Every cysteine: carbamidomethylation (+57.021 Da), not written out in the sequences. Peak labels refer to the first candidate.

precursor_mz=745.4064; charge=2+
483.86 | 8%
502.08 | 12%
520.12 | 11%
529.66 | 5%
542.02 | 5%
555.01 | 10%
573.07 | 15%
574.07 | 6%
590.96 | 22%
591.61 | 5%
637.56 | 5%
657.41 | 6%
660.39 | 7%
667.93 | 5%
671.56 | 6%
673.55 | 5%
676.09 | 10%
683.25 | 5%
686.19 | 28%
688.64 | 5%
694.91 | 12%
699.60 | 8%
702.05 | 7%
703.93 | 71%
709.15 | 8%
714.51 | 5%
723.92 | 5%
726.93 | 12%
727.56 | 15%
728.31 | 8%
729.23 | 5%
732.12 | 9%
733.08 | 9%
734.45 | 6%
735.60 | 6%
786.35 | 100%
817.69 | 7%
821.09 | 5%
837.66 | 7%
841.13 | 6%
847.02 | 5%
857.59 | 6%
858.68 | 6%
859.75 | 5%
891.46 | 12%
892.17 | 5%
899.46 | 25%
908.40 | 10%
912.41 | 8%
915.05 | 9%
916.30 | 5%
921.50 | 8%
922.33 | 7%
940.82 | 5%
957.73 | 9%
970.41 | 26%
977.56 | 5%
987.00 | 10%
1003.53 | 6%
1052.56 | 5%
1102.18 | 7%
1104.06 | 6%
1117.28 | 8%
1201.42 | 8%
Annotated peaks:
  786.35 y7
  899.46 y8 +L
  970.41 y9 +A
  1117.28 y10 +F
  520.12 b5
  590.96 b6 +A
  703.93 b7 +L
  1201.42 b12
  502.08 b5-H2O
  573.07 b6-H2O
  686.19 b7-H2O
  912.41 b9-H2O
  574.07 b6-H2O M+1
Plausible peptides:
1. GITTFALPETAVNR | confident
Modifications: none; Chemical formula: C66H108N18O21; Error: +3.1 ppm; Share of listed intensity explained: 49%; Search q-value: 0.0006; From protein: DeoR family transcriptional regulator (C8U37_11530, A0A2T5IGK1); Protein positions: 182-195; Species: Trichococcus patagoniensis; Residues whose order the peaks leave open: G1-T4, P8-V12, N13-R14

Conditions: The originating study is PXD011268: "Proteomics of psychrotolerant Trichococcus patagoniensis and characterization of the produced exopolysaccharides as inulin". Derived from Trichococcus patagoniensis. The proteins underwent trypsin digestion. Fragmentation: CID; instrument: LTQ Orbitrap. Fragments were measured at unit resolution, so match them within 0.5 m/z.